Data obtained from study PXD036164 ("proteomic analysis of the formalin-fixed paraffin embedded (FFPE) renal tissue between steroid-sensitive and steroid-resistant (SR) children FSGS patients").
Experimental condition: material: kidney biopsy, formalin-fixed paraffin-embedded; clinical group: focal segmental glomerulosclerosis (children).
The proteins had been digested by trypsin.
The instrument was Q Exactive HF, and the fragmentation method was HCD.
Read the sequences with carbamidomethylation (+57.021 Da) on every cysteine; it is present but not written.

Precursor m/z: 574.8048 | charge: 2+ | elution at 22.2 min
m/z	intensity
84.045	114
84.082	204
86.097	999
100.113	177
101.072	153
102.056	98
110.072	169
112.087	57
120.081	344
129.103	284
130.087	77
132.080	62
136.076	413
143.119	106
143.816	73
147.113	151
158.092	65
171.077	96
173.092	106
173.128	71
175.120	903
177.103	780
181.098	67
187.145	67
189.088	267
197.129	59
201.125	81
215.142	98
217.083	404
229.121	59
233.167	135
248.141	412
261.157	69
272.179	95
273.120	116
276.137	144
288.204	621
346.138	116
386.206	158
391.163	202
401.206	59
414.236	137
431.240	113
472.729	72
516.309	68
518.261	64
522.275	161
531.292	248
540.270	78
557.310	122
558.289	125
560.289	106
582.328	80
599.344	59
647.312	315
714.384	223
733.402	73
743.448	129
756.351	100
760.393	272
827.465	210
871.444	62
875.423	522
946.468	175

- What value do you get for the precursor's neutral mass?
  With 1.00728 as the proton mass, (m/z − 1.00728) × 2 = 1147.595 Da.

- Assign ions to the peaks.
  - 147.11: y1 +K
- 518.26: y4 +QEN
- 647.31: y5 +E
- 760.39: y6 +L
- 261.16: b2 +IF
- 129.10: y1-H2O
- 130.09: y1-NH3
- 233.17: a2
- 84.05: imm. E-H2O
- 84.08: imm. K-NH3
- 86.10: imm. L/I
- 101.07: imm. Q
- 102.06: imm. E
- 120.08: imm. F

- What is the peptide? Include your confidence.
  1. IFQLEQENK (0.99)